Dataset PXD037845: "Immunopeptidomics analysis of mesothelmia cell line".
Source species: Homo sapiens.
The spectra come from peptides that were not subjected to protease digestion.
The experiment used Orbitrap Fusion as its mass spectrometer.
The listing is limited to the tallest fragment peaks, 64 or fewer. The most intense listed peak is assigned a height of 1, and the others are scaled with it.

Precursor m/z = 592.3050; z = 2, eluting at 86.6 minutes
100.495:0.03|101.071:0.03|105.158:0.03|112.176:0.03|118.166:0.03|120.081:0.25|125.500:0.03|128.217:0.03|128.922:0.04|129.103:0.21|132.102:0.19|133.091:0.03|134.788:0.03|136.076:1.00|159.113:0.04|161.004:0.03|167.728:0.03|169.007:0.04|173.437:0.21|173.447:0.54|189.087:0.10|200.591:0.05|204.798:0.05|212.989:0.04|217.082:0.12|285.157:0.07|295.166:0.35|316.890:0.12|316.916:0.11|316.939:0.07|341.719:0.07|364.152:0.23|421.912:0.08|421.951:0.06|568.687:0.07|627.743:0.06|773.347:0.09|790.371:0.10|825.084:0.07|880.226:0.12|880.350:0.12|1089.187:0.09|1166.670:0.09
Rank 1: SEFLQNAVYI, probability 99%
Modified residues: none; Formula: C55H82N12O17; Calculated monoisotopic mass: 1182.5921 Da; Precursor error: +2.8 ppm; Backbone bonds with an ion: 5 of 9; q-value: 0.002; Source protein: Trafficking protein particle complex subunit 9 (TRAPPC9, Q96Q05); Residues: 365-374; Precursor neutral mass: 1182.595 Da; Residues whose order the peaks leave open: S1-E2, L4-A7
Annotation: y1 = 132.102; y2 = 295.166; b2 = 217.082; b3 = 364.152; b7 = 790.371; b7-NH3 = 773.347; a2 = 189.087; int NAV = 285.157; immonium Q = 101.071; immonium F = 120.081; immonium Y = 136.076